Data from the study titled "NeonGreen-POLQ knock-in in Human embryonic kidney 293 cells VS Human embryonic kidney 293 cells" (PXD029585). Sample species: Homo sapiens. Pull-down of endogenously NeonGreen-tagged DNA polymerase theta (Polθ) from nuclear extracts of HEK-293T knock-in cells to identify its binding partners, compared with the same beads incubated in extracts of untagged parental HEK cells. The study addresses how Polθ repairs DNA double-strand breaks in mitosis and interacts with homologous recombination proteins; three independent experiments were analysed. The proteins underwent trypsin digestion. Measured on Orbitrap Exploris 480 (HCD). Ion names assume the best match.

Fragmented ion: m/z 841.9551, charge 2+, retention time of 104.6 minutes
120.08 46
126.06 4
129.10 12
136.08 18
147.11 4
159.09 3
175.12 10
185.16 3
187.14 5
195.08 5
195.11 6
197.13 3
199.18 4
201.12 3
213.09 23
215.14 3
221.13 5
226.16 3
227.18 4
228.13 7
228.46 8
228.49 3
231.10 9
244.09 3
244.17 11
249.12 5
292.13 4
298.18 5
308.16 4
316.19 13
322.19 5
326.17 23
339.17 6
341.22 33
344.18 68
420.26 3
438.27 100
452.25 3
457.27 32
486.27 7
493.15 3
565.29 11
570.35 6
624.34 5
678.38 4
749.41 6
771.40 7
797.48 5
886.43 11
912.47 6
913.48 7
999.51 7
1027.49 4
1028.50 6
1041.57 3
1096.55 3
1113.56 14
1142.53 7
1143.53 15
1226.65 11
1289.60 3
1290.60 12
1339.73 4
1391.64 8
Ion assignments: 147.11 is y_1 +K, 244.17 is y_2 +P, 341.22 is y_3 +P, 438.27 is y_4 +P, 624.34 is y_6 +GE, 771.40 is y_7 +F, 886.43 is y_8 +D, 999.51 is y_9 +L, 1113.56 is y_10 +N, 1226.65 is y_11 +L, 1339.73 is y_12 +L, 231.10 is b_2 +(+42.01)-ST, 344.18 is b_3 +L, 457.27 is b_4 +L, 570.35 is b_5 +L, 797.48 is b_7 +NL, 129.10 is y_1-H2O, 226.16 is y_2-H2O, 420.26 is y_4-H2O, 213.09 is b_2-H2O, 326.17 is b_3-H2O, 1041.57 is b_9-H2O, 316.19 is a_3, 187.14 is int(TL-CO), 195.11 is int(PP), 197.13 is int(TL-H2O), 199.18 is int(LL-CO), 215.14 is int(TL), 227.18 is int(LL), 228.13 is int(LN), 120.08 is imm F
Potential peptides: {"(+42.01)-STLLLNLDFGEPPPK": "almost certain"}
Modified residues: acetylation on the N-terminus; Molecular formula: C78H123N17O24; Precursor error: +1.8 ppm; Explained intensity: 71%; Bonds covered: 12 of 14; Precursor neutral mass: 1681.896 Da